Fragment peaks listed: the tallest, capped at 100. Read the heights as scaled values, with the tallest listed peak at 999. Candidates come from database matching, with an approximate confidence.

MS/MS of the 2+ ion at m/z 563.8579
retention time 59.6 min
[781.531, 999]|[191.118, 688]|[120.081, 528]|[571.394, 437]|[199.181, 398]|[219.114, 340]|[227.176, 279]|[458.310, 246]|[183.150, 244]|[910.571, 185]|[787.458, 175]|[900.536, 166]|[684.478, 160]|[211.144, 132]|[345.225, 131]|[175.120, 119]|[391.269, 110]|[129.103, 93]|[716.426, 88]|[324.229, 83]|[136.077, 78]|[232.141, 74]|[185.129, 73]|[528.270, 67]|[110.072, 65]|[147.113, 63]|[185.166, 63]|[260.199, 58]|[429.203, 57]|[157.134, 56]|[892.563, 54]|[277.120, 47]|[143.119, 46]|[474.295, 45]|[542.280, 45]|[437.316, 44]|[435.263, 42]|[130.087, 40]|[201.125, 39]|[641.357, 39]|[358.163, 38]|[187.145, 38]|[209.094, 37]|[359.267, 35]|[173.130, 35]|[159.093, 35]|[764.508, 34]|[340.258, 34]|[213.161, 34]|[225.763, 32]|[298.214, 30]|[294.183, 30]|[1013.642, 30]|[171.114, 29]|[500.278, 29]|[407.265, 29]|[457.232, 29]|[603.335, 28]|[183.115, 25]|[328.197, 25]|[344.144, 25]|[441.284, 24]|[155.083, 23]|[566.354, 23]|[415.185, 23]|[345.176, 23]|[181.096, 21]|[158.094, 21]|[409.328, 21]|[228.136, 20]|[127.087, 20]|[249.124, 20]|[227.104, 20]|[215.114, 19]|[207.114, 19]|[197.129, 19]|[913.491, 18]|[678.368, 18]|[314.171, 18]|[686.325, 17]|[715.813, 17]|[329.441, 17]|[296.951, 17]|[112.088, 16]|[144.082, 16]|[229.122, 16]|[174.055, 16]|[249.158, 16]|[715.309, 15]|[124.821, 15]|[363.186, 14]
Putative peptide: ILIAIEDVLK
How sure: possible
Next best: ILLAIEDVLK - possible
Leucine and isoleucine cannot be told apart here.
Observed mass: 1125.701 Da
Ions assigned under the best match: 129.103: y1-18 | 130.087: y1-17 | 147.113: y1 | 199.181: a2 | 227.176: b2 | 260.199: y2 | 340.258: b3 | 359.267: y3 | 474.295: y4 | 603.335: y5 | 716.426: y6 | 787.458: y7 | 900.536: y8 | 1013.642: y9
Likely also present: AFEPILLLGR, 2+, precursor 564.84. Ions: 175.120: y1 | 219.114: b2 | 232.141: y2 | 345.225: y3 | 458.310: y4 | 571.394: y5 | 684.478: y6 | 781.531: y7 | 910.571: y8

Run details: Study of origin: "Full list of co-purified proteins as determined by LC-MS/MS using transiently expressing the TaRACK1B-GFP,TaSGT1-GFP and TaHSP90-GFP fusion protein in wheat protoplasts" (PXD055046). The sample was taken from Triticum aestivum. Sample conditions: material: protoplasts; genotype: transient expression of TaSGT1-GFP; treatment: bait TaSGT1-GFP; time: 16 h after transfection; extract: immunoprecipitation eluate. Digestion: trypsin. For these spectra the fragmentation method was HCD.